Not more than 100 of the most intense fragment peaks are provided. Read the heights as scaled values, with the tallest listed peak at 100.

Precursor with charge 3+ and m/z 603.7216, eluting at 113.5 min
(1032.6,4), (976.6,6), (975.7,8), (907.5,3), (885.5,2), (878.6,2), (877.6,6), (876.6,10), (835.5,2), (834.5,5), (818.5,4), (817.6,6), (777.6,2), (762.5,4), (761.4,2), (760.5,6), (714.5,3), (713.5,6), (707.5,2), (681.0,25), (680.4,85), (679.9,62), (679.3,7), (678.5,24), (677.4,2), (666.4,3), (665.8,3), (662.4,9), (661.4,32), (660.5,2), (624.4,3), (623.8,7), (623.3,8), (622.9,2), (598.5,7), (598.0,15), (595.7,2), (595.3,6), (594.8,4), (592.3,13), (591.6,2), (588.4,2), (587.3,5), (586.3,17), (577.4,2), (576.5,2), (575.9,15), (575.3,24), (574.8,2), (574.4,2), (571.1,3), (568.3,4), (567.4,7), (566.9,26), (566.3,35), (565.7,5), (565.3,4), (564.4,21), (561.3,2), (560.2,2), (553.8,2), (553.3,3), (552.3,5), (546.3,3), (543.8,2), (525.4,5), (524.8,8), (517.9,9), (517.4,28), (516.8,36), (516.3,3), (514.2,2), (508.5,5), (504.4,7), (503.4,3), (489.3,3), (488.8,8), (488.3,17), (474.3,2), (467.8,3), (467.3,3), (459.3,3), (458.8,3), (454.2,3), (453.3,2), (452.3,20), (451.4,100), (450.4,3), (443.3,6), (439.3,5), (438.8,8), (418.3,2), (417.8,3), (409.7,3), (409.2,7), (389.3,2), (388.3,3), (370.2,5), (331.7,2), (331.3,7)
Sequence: (tmtpro)-VIPVYVGVNIK(tmtpro)
Confidence: very high
Close rivals: n/a
Molecular formula: C74[13C]14H147N15[15N]4O20; Calculated monoisotopic mass: 1808.1421 Da; Mass error: +0.5 ppm; Explained intensity: 53%; Backbone bonds with an ion: 8 of 10; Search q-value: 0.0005; Protein match: Krev interaction trapped protein 1 (KRIT1, O00522); Residues: 655-665; Taxon: Homo sapiens; Neutral mass: 1808.143 Da
Matched peaks:
m/z 451.4: y1
m/z 680.4: b10 2+
m/z 516.8: b7 2+
m/z 566.3: b8 2+
m/z 661.4: y3-NH3
m/z 517.4: b2
m/z 678.5: y3
m/z 564.4: y2
m/z 452.3: y1 iso1
m/z 488.3: b6 2+
m/z 598.0: p-H2O 3+
m/z 876.6: b5
m/z 662.4: y3-NH3 iso1
m/z 438.8: b5 2+
m/z 975.7: b6
m/z 679.3: y3 iso1
m/z 877.6: b5 iso1
m/z 713.5: b4
m/z 976.6: b6 iso1
m/z 834.5: y5
m/z 565.3: y2 iso1
m/z 1032.6: b7
m/z 417.8: y5 2+
m/z 714.5: b4 iso1
m/z 835.5: y5 iso1
m/z 777.6: y4

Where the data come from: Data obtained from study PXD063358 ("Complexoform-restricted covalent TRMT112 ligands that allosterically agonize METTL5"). Biological source: Homo sapiens. Experimental condition: strain: Ramos; material: cells; extract: streptavidin enrichment of probe-labelled proteins (protein-directed ABPP); method: TMT multiplex, MS3, Orbitrap; multiplexed conditions: DMSO or competitors FWG-1A, FWG-1B, FWG-2A, FWG-2B (50 µM, 3 h) followed by alkyne probes FWG-3A, FWG-3B, FWG-4A, FWG-4B (10 µM, 1 h); fraction: 01. The digesting enzyme was trypsin. Tandem mass spectra were obtained by CID. Low-resolution MS/MS; allow 0.5 m/z on fragment masses.